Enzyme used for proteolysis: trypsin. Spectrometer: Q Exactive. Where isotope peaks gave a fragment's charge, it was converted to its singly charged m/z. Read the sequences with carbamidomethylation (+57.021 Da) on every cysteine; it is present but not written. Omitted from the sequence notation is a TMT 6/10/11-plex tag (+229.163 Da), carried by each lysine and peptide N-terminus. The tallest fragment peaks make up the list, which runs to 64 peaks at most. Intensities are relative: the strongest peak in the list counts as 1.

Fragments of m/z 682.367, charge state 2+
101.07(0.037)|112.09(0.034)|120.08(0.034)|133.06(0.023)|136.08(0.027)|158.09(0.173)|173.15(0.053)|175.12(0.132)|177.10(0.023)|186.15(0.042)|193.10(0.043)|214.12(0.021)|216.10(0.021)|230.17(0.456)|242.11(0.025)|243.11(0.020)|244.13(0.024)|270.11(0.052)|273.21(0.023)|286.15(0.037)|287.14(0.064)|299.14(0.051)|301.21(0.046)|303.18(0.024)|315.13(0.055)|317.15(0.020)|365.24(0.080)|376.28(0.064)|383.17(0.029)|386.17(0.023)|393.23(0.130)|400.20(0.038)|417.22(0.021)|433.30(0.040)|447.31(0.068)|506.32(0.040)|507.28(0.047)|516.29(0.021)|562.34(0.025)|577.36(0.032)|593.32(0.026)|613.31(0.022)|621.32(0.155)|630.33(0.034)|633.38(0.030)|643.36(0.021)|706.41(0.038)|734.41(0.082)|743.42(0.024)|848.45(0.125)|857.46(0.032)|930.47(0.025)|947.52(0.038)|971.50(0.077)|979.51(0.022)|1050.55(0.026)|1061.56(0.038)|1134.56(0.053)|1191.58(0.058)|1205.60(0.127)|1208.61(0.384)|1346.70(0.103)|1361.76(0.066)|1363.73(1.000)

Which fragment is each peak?
mz,ion
101.07,imm(Q)
112.09,imm(R-17)
136.08,imm(Y)
158.09,y1-17
175.12,y1
230.17,cleaved tag
286.15,y2-17
303.18,y2
365.24,a1
393.23,b1
400.20,y3-17
417.22,y3
507.28,b2
516.29,y4
593.32,a3
613.31,y5-17
621.32,b3
630.33,y5
706.41,a4
734.41,b4
743.42,y6
848.45,b5
857.46,y7
947.52,b6
971.50,y8
1061.56,b7
1363.73,precursor

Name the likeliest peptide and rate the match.
YNNINVNQR, near certain

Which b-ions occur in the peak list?
b1, b2, b3, b4, b5, b6 and b7.

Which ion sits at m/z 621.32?
The ion observed at m/z 621.32 is b3. It represents the first 3 residues (YNN), charge 1+.

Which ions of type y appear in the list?
y1, y2, y3, y4, y5, y6, y7 and y8.